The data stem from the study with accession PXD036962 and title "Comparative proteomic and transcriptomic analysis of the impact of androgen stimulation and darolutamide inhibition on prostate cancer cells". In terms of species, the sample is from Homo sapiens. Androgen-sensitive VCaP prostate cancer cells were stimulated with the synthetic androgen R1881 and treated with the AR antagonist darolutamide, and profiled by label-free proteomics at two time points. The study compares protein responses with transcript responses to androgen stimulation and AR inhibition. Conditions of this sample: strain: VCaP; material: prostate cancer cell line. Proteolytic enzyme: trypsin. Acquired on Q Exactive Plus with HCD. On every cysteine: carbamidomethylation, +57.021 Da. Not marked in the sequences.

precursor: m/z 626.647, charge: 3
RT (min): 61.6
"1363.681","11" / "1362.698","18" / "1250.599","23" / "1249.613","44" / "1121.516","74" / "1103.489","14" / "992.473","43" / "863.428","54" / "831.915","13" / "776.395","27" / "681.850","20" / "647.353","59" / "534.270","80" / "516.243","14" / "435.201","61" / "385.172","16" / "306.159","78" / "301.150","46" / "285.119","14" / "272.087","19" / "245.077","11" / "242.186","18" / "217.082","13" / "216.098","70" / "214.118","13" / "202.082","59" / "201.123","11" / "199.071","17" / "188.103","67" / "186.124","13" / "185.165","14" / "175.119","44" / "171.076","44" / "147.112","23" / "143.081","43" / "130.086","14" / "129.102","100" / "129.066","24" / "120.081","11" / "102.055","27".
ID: NTSNVIKEESELVEMR [high]
PTMs: none; Molecular formula: C77H132N22O30S; Source protein: Fucose-1-phosphate guanylyltransferase (FPGT, O14772); Position in protein: 332-347; Order not shown by the fragments: N1-T2, S3-V5
Fragment annotation: {"175.119": "y1", "306.159": "y2", "435.201": "y3", "534.270": "y4", "647.353": "y5", "776.395": "y6", "863.428": "y7", "992.473": "y8", "1121.516": "y9", "1249.613": "y10", "1362.698": "y11", "681.850": "y11++", "831.915": "y14++", "216.098": "b2", "516.243": "b5", "199.071": "b2-NH3", "285.119": "b3-H2O", "188.103": "a2", "186.124": "internal NV-CO", "202.082": "internal SN", "214.118": "internal NV", "217.082": "internal ES", "242.186": "internal IK", "301.150": "internal SNV", "102.055": "imm E"}